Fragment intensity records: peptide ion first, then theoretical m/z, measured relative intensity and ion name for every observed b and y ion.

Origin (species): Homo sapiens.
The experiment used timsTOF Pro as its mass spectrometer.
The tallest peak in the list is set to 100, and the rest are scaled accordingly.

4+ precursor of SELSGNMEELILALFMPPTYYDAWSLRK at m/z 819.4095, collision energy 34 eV
- pic 417.198 intensité 68.8 <b4>
- pic 503.330 intensité 43.8 <y4>
- pic 689.409 intensité 32.7 <y5>
- pic 700.354 intensité 35.1 <y11^2>
- pic 748.880 intensité 100.0 <y12^2>
- pic 760.446 intensité 27.9 <y6>
- pic 814.401 intensité 38.0 <y13^2>
- pic 875.473 intensité 8.7 <y7>
- pic 887.935 intensité 42.8 <y14^2>
- pic 944.477 intensité 35.1 <y15^2>
- pic 979.995 intensité 35.6 <y16^2>
- pic 1036.537 intensité 33.6 <y17^2>
- pic 1038.537 intensité 31.7 <y8>
- pic 1090.472 intensité 55.3 <b10>
- pic 1203.556 intensité 11.1 <b11>
- pic 1496.753 intensité 29.3 <y12>

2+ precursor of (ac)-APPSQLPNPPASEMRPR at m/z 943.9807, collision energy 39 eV
- pic 688.356 intensité 100.0 <y5>
- pic 733.388 intensité 20.9 <b7>
- pic 775.388 intensité 47.3 <y6>
- pic 943.478 intensité 70.0 <y8>
- pic 944.484 intensité 62.7 <b9>
- pic 1041.536 intensité 98.2 <b10>

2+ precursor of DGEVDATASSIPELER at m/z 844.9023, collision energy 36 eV
- pic 302.098 intensité 73.6 <b3>
- pic 401.167 intensité 62.2 <b4>
- pic 417.246 intensité 30.7 <y3>
- pic 516.194 intensité 77.9 <b5>
- pic 587.231 intensité 48.6 <b6>
- pic 643.341 intensité 83.6 <y5>
- pic 688.278 intensité 89.3 <b7>
- pic 756.425 intensité 36.4 <y6>
- pic 759.316 intensité 38.6 <b8>
- pic 843.457 intensité 30.0 <y7>
- pic 930.489 intensité 26.4 <y8>
- pic 1001.526 intensité 57.1 <y9>
- pic 1102.574 intensité 100.0 <y10>
- pic 1272.559 intensité 55.0 <b13>
- pic 1288.638 intensité 36.4 <y12>

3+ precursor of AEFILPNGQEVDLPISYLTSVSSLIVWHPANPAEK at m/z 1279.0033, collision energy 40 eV
- pic 461.239 intensité 72.9 <b4>
- pic 574.324 intensité 53.4 <b5>
- pic 631.338 intensité 49.1 <y11^2>
- pic 863.437 intensité 39.8 <y8>
- pic 1099.542 intensité 100.0 <b10>

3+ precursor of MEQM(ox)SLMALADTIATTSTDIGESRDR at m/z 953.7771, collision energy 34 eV
- pic 662.322 intensité 100.0 <y5>
- pic 719.343 intensité 95.0 <y6>
- pic 811.903 intensité 58.8 <y15^2>
- pic 1048.502 intensité 92.5 <y9>
- pic 1122.499 intensité 62.2 <b10>
- pic 1285.593 intensité 66.4 <b24^2>

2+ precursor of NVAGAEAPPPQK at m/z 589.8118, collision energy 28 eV
- pic 214.119 intensité 100.0 <b2>
- pic 342.177 intensité 64.0 <b4>
- pic 469.277 intensité 99.1 <y4>
- pic 566.330 intensité 71.2 <y5>
- pic 613.294 intensité 90.1 <b7>
- pic 637.367 intensité 58.5 <y6>
- pic 766.409 intensité 75.7 <y7>
- pic 837.446 intensité 92.8 <y8>
- pic 894.468 intensité 74.8 <y9>
- pic 965.505 intensité 53.2 <y10>

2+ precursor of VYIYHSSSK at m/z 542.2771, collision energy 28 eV
- pic 263.139 intensité 74.4 <b2>
- pic 321.177 intensité 60.1 <y3>
- pic 376.223 intensité 39.1 <b3>
- pic 408.209 intensité 59.3 <y4>
- pic 545.268 intensité 100.0 <y5>
- pic 676.345 intensité 31.8 <b5>
- pic 708.331 intensité 50.0 <y6>
- pic 763.377 intensité 19.0 <b6>
- pic 821.415 intensité 88.8 <y7>
- pic 937.441 intensité 19.8 <b8>
- pic 984.479 intensité 33.7 <y8>

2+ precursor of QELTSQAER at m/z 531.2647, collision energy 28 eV
- pic 258.108 intensité 54.1 <b2>
- pic 375.199 intensité 28.8 <y3>
- pic 472.240 intensité 35.3 <b4>
- pic 503.257 intensité 32.9 <y4>
- pic 590.289 intensité 65.3 <y5>
- pic 691.337 intensité 100.0 <y6>
- pic 758.368 intensité 24.1 <b7>
- pic 804.421 intensité 70.6 <y7>
- pic 933.464 intensité 25.3 <y8>

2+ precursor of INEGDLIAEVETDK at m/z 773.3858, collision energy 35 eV
- pic 228.134 intensité 36.1 <b2>
- pic 357.177 intensité 35.1 <b3>
- pic 363.187 intensité 42.4 <y3>
- pic 492.230 intensité 28.8 <y4>
- pic 529.225 intensité 100.0 <b5>
- pic 591.298 intensité 45.4 <y5>
- pic 642.309 intensité 64.9 <b6>
- pic 720.341 intensité 42.4 <y6>
- pic 755.393 intensité 18.1 <b7>
- pic 791.378 intensité 19.5 <y7>
- pic 904.462 intensité 30.2 <y8>
- pic 1017.546 intensité 21.0 <y9>
- pic 1132.573 intensité 27.8 <y10>
- pic 1189.595 intensité 42.9 <y11>
- pic 1318.637 intensité 10.2 <y12>

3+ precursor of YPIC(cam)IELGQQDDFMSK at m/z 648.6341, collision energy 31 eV
- pic 261.123 intensité 5.5 <b2>
- pic 374.207 intensité 9.8 <b3>
- pic 627.281 intensité 4.7 <y5>
- pic 647.322 intensité 2.4 <b5>
- pic 649.290 intensité 100.0 <y11^2>
- pic 785.847 intensité 20.8 <y13^2>
- pic 842.389 intensité 7.5 <y14^2>
- pic 890.916 intensité 17.5 <y15^2>
- pic 1168.530 intensité 2.5 <y10>

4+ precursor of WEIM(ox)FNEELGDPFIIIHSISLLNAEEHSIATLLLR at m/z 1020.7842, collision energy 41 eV
- pic 316.129 intensité 95.0 <b2>
- pic 429.213 intensité 79.8 <b3>
- pic 576.249 intensité 63.9 <b4>
- pic 686.456 intensité 68.9 <y6>
- pic 723.317 intensité 52.9 <b5>
- pic 733.902 intensité 88.2 <y13^2>
- pic 799.540 intensité 47.9 <y7>
- pic 966.403 intensité 49.6 <b7>
- pic 1023.631 intensité 100.0 <y9>
- pic 1152.674 intensité 67.2 <y10>
- pic 1172.173 intensité 7.6 <y21^2>

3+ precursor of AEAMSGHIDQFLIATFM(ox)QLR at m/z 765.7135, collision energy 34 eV
- pic 520.727 intensité 100.0 <b10^2>
- pic 710.365 intensité 73.8 <y5>
- pic 811.413 intensité 32.3 <y6>
- pic 874.961 intensité 55.4 <y14^2>
- pic 882.450 intensité 66.9 <y7>
- pic 995.534 intensité 27.7 <y8>
- pic 1040.447 intensité 83.8 <b10>

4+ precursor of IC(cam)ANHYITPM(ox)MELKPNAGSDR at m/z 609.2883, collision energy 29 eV
- pic 274.122 intensité 16.0 <b2>
- pic 358.670 intensité 32.0 <y7^2>
- pic 377.178 intensité 25.4 <y3>
- pic 380.166 intensité 31.0 <b6^2>
- pic 434.199 intensité 20.6 <y4>
- pic 436.708 intensité 23.2 <b7^2>
- pic 479.259 intensité 18.6 <y9^2>
- pic 487.232 intensité 37.8 <b8^2>
- pic 505.237 intensité 26.6 <y5>
- pic 543.781 intensité 28.8 <y10^2>
- pic 596.261 intensité 22.5 <b5>
- pic 609.276 intensité 30.3 <b10^2>
- pic 609.301 intensité 31.0 <y11^2>
- pic 619.279 intensité 20.1 <y6>
- pic 682.818 intensité 35.6 <y12^2>
- pic 716.332 intensité 100.0 <y7>
- pic 731.345 intensité 51.1 <y13^2>
- pic 759.324 intensité 37.3 <b6>
- pic 781.869 intensité 29.8 <y14^2>
- pic 844.427 intensité 22.0 <y8>
- pic 872.408 intensité 28.1 <b7>
- pic 919.942 intensité 22.5 <y16^2>
- pic 957.511 intensité 22.5 <y9>
- pic 965.455 intensité 9.9 <b16^2>
- pic 973.456 intensité 14.8 <b8>
- pic 1086.554 intensité 5.6 <y10>
- pic 1217.594 intensité 13.3 <y11>
- pic 1461.682 intensité 10.4 <y13>

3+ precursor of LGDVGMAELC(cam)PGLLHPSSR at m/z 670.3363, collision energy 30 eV
- pic 286.140 intensité 76.7 <b3>
- pic 292.151 intensité 30.7 <y5^2>
- pic 348.693 intensité 51.4 <y6^2>
- pic 385.208 intensité 56.9 <b4>
- pic 433.746 intensité 25.6 <y8^2>
- pic 442.230 intensité 56.9 <b5>
- pic 446.236 intensité 86.5 <y4>
- pic 482.272 intensité 100.0 <y9^2>
- pic 562.287 intensité 99.7 <y10^2>
- pic 573.270 intensité 85.9 <b6>
- pic 583.295 intensité 35.1 <y5>
- pic 618.830 intensité 40.5 <y11^2>
- pic 644.307 intensité 34.2 <b7>
- pic 683.351 intensité 54.3 <y12^2>
- pic 696.379 intensité 31.3 <y6>
- pic 718.869 intensité 100.0 <y13^2>
- pic 773.350 intensité 33.3 <b8>
- pic 782.387 intensité 27.9 <b15^2>
- pic 784.390 intensité 59.5 <y14^2>
- pic 809.463 intensité 20.1 <y7>
- pic 812.900 intensité 46.6 <y15^2>
- pic 862.435 intensité 77.0 <y16^2>
- pic 866.484 intensité 26.4 <y8>
- pic 874.429 intensité 30.5 <b17^2>
- pic 886.434 intensité 10.3 <b9>
- pic 919.948 intensité 14.1 <y17^2>
- pic 948.459 intensité 56.1 <y18^2>
- pic 963.537 intensité 83.1 <y9>
- pic 1046.464 intensité 15.2 <b10>
- pic 1123.568 intensité 17.5 <y10>
- pic 1200.539 intensité 19.3 <b12>
- pic 1236.652 intensité 10.6 <y11>